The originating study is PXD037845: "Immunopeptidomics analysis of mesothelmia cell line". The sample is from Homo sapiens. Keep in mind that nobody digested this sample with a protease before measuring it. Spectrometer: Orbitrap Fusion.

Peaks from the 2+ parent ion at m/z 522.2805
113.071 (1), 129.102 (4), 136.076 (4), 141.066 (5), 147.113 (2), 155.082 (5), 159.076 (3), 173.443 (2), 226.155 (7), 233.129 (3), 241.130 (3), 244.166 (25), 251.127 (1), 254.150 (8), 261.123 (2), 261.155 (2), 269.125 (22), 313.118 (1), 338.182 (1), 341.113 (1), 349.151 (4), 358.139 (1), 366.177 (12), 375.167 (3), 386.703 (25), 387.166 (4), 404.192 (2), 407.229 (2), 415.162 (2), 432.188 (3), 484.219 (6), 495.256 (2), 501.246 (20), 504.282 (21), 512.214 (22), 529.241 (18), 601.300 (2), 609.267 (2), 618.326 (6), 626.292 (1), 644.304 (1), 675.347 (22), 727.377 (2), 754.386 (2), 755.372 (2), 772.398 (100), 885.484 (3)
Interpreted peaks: 147.113 [y1], 244.166 [y2], 407.229 [y3], 504.282 [y4], 618.326 [y5], 675.347 [y6], 772.398 [y7], 386.703 [y7(2+)], 885.484 [y8], 159.076 [b2], 129.102 [y1-18], 226.155 [y2-18], 601.300 [y5-17], 755.372 [y7-17], 141.066 [b2-18], 254.150 [b3-18], 155.082 [PG internal], 233.129 [PY-28 internal], 261.123 [PY internal], 269.125 [PGN internal], 366.177 [PGNP internal], 375.167 [NPY internal], 432.188 [GNPY internal], 529.241 [PGNPY internal], 626.292 [PGNPYP internal], 136.076 [imm(Y)]
Plausible peptides: {"GTIPGNPYPK": 0.99}
Modifications: none | Formula: C48H74N12O14 | Error: +1.6 ppm | Bonds covered: 8 of 9 | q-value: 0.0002 | Species: Homo sapiens | Measured neutral mass: 1042.546 Da